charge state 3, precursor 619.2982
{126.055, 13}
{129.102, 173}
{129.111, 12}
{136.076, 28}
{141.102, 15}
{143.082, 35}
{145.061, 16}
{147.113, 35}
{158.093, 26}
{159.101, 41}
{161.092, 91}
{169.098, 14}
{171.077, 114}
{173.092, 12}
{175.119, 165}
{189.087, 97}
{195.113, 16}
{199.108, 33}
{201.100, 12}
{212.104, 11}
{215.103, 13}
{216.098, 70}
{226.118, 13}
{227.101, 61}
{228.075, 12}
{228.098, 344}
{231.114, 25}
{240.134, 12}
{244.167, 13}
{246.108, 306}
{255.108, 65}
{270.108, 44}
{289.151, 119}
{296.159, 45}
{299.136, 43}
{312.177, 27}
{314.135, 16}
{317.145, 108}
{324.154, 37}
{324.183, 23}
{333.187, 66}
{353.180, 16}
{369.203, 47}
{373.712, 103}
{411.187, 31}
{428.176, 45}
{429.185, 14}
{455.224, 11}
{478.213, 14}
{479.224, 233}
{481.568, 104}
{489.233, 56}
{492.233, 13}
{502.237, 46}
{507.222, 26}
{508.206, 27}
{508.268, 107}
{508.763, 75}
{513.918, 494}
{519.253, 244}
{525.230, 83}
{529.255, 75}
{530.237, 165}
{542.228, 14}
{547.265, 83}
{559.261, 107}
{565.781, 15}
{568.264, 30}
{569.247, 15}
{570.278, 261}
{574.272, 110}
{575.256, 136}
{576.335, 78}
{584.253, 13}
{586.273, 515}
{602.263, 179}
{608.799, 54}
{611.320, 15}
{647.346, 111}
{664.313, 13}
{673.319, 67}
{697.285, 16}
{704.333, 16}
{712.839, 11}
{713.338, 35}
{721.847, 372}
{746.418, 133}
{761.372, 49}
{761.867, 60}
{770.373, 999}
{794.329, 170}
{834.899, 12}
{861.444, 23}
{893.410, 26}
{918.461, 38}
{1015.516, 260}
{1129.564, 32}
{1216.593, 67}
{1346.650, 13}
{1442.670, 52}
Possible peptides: {"TSGAPPESNPGDVKGEGTR": "99%"}
Calculated monoisotopic mass: 1854.8708 Da
Protein: Neurofascin (NFASC, O94856)
Organism: Homo sapiens
Ion assignments:
internal AP-CO	141.10
internal SG	145.06
y(1)-NH3	158.09
a(2)	161.09
internal AP	169.10
b(2)-H2O	171.08
y(1)	175.12
b(2)	189.09
internal PP	195.11
internal PE-CO	199.11
internal NP	212.10
internal DV	215.10
internal SGA	216.10
internal GAP	226.12
internal PE	227.10
b(3)-H2O	228.10
b(3)	246.11
internal PGD	270.11
a(4)	289.15
b(4)-H2O	299.14
internal PES	314.14
b(4)	317.15
internal PPE	324.15
y(3)	333.19
y(7)++	373.71
internal PPES	411.19
internal PESN	428.18
y(10)++	508.27
y(5)	519.25
internal PPESN	525.23
y(12)++	608.80
y(6)	647.35
y(13)-H2O++	664.31
y(13)++	673.32
y(14)-H2O++	712.84
y(14)-NH3++	713.34
y(14)++	721.85
y(7)	746.42
y(15)-H2O++	761.37
y(15)-NH3++	761.87
y(15)++	770.37
y(8)	861.44
y(9)	918.46
y(10)	1015.52
y(11)	1129.56
y(12)	1216.59
y(14)	1442.67

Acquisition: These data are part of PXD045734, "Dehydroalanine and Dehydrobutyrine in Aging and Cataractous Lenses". The biological source of the sample is Homo sapiens. Sample conditions: material: lens fiber cells; extract: urea-insoluble fraction. The protein sample was treated with trypsin for digestion. Fragmentation by HCD; spectra measured on Q Exactive.